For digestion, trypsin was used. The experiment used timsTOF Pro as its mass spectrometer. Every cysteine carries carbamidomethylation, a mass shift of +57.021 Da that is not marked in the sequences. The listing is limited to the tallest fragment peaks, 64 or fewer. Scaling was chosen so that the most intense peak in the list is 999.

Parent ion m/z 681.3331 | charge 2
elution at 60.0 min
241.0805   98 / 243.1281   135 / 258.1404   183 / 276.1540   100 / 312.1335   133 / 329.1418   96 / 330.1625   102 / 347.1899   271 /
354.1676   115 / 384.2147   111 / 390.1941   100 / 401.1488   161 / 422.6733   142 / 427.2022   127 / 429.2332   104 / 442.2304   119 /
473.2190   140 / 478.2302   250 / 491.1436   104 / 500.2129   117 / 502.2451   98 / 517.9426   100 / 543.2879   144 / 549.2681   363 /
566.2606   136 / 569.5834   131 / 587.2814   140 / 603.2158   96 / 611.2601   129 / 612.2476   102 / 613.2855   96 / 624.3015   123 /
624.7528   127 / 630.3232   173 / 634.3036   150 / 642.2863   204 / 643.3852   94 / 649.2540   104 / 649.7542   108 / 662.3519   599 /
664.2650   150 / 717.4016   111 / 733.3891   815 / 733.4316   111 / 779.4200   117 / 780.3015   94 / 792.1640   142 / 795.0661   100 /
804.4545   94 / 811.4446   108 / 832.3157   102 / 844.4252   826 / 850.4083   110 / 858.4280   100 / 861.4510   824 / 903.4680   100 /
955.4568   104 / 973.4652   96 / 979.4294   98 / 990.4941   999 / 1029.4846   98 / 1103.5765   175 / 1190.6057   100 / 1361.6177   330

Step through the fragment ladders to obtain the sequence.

The neutral mass calculated from the precursor m/z 681.3331 and charge 2+ is 1360.652 Da.

y series, read from the C-terminus, starting from water plus a proton (19.018):
y2 276.1540: +257.1362 = possibly A + W, or E + K, or R + T
y3 347.1899: +71.0359 = A
y4 478.2302: +131.0403 = M
y5 549.2681: +71.0379 = A
y6 662.3519: +113.0838 = L/I
y7 733.3891: +71.0372 = A
y8 861.4510: +128.0619 = Q
y9 990.4941: +129.0431 = E
y10 1103.5765: +113.0824 = L/I
MH+ minus the last y ion: 258.08 = maybe E + E

That gives {258.08}LEQALAMA{257.1362}; these steps do not settle the rest. I and L are not distinguished.

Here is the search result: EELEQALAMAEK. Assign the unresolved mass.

258.08 Da is EE, whose residues add up to 258.085.
257.1362 Da is EK, whose residues add up to 257.138.
The whole peptide comes to 1360.654 Da, against 1360.652 measured.

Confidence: confident, 99%
Fragment ions: 241.08 [b2-H2O], 258.14 [y2-H2O], 276.15 [y2], 329.14 [internal EQA], 330.16 [y3-NH3], 347.19 [y3], 354.17 [b3-H2O], 442.23 [internal LEQA], 478.23 [y4], 543.29 [y10-H2O²⁺], 549.27 [y5], 611.26 [b5-H2O], 612.25 [b5-NH3], 662.35 [y6], 733.39 [y7], 844.43 [y8-NH3], 861.45 [y8], 973.47 [y9-NH3], 990.49 [y9], 1103.58 [y10]